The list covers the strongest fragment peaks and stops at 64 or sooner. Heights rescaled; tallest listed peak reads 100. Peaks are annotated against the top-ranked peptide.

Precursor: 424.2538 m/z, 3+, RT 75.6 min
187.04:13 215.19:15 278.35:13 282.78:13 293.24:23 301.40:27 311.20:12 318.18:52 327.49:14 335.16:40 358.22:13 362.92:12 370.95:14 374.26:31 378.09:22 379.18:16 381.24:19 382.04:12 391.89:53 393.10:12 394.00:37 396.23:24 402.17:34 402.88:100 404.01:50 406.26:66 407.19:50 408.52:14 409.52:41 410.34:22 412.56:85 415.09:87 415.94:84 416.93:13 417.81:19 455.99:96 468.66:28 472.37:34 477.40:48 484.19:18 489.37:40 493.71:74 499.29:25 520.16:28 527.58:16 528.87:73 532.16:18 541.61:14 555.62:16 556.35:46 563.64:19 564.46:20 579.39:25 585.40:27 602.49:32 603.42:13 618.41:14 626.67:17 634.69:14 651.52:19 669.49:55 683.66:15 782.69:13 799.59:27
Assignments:
m/z 318.18: y3 +GNK
m/z 489.37: y4 +K(carb)
m/z 602.49: y5 +L
m/z 358.22: y6^2+ +L
m/z 528.87: y11^2+
m/z 579.39: y12^2+ +T
m/z 215.19: b2 +LT
m/z 499.29: b6
m/z 556.35: b7 +G
m/z 669.49: b8 +L
m/z 335.16: b8^2+
m/z 391.89: b9^2+ +L
m/z 477.40: b10^2+ +K(carb)
m/z 585.40: y5-17
m/z 311.20: b4-18
m/z 603.42: y5 13C
Leading candidate: LTGGVAGLLK(carb)GNK
Estimated probability: 90%
Lower-ranked matches: -
Modified residues: carbamylation on K10 | Chemical formula: C55H99N17O17 | Cleavages seen: 7 of 12 | Protein match: Dihydrolipoyl dehydrogenase (pdhD, P21880) | Species: Bacillus subtilis | Measured neutral mass: 1269.740 Da

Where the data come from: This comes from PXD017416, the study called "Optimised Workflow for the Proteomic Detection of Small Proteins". organism=Bacillus subtilis subsp. subtilis str. 168. Conditions of this sample: strain: 168 trp+; material: cells; extract: Lys-C digest; method: LTQ Orbitrap Elite, CID. The fragmentation method was CID. Fragment masses are of low resolution, good to about 0.5 m/z.